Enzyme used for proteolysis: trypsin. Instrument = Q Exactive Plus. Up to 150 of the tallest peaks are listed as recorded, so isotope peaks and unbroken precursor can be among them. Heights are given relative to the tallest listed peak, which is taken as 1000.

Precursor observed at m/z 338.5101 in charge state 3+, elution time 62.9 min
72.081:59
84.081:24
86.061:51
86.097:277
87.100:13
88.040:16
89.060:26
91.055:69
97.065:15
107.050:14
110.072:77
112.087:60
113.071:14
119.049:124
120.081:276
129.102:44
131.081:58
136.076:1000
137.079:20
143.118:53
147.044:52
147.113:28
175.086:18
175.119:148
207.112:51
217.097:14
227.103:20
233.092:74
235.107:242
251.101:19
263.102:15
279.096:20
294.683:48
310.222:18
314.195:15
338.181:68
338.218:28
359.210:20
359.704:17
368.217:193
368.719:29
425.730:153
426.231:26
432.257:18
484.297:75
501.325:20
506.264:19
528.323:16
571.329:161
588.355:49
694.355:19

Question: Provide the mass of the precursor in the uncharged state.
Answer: Mass (neutral) 1012.508 Da, computed as (m/z − 1.00728) × 3.

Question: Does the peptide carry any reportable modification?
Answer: The answer is no.

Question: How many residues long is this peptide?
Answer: Its length is 8 residues.

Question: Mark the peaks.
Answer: 175.12 [y1 +R], 501.33 [y4 +GLR], 588.36 [y5 +S], 294.68 [y5²⁺], 368.22 [y6²⁺ +F], 425.73 [y7²⁺ +D], 279.10 [b2 +YD], 314.20 [y2-NH3], 484.30 [y4-NH3], 571.33 [y5-NH3], 359.21 [y6-H2O²⁺], 359.70 [y6-NH3²⁺], 251.10 [a2], 207.11 [internal-FS-CO], 217.10 [internal-FS-H2O], 235.11 [internal-FS], 263.10 [internal-DF], 86.10 [immonium L/I], 88.04 [immonium D], 112.09 [immonium R-NH3], 120.08 [immonium F], 136.08 [immonium Y], 87.10 [immonium L/I+i], 137.08 [immonium Y+i], 368.72 [y6²⁺+i], 426.23 [y7²⁺+i]

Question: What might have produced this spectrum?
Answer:
* YDFSGLRR (99%)

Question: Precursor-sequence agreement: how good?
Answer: Compared with the calculated m/z (338.5103), the error amounts to -0.5 ppm.

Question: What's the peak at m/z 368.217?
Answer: Assignment for m/z 368.217: y6²⁺, i.e. the last 6 residues (FSGLRR), charge 2+.

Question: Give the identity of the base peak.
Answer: At m/z 136.076 the ion is immonium Y, which denotes the immonium ion of tyrosine.